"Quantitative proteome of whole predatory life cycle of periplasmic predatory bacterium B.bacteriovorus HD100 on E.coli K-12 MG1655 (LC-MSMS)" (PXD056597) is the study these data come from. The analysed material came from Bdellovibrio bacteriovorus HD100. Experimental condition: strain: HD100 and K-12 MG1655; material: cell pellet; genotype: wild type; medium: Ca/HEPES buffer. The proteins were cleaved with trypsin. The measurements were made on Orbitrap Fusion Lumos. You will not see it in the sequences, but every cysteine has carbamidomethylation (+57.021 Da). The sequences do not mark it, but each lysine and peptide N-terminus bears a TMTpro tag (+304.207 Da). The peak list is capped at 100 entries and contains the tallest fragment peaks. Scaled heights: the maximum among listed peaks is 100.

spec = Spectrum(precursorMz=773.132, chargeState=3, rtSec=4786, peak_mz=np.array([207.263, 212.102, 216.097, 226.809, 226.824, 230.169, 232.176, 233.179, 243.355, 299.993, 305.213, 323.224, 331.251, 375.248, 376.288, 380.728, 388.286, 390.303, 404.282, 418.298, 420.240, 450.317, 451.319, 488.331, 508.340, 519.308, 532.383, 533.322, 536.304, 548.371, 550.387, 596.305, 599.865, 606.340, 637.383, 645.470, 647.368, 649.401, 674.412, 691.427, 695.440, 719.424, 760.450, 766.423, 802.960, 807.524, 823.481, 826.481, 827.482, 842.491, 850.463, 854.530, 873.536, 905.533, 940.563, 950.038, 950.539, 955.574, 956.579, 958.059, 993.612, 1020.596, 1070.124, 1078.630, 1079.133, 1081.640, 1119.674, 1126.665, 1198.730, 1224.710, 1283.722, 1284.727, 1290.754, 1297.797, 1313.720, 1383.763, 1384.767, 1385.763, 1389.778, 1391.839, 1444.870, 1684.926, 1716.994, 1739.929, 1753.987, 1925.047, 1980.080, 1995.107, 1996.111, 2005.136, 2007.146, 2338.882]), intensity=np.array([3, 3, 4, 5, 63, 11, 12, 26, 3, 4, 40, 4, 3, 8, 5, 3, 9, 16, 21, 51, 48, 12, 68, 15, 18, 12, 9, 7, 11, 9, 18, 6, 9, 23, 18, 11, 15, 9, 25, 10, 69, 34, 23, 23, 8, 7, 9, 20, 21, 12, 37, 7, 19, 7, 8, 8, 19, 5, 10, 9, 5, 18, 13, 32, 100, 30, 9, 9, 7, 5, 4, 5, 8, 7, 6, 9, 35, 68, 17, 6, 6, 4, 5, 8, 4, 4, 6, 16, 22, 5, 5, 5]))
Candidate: VENLLFVKEEGK
Certainty: fairly high, 90%
Mods: only the fixed ones | Formula: C88[13C]21H180N18[15N]6O29 | Share of listed intensity explained: 22% | Cleavages seen: 11 of 11 | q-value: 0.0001 | Protein match: DNA polymerase III subunit gamma/tau (dnaX, Q6MH32) | Protein positions: 510-521 | Taxon: Bdellovibrio bacteriovorus | Measured neutral mass: 2316.374 Da | Order taken from the database: none
Peak identities:
| m/z | ion |
|---|---|
| 451.32 | y1 |
| 508.34 | y2 |
| 637.38 | y3 |
| 766.42 | y4 |
| 1198.73 | y5 |
| 599.87 | y5^2+ |
| 1297.80 | y6 |
| 649.40 | y6^2+ |
| 1444.87 | y7 |
| 404.28 | b1 |
| 533.32 | b2 |
| 647.37 | b3 |
| 760.45 | b4 |
| 873.54 | b5 |
| 1020.60 | b6 |
| 1119.67 | b7 |
| 905.53 | b10^2+ |
| 376.29 | a1 |
| 305.21 | whole tag |
Probably mixed in: DVSIMPFK [z=2] - b2 519.31, b3 606.34, y3 695.44, b4 719.42, y4 826.48, b5 850.46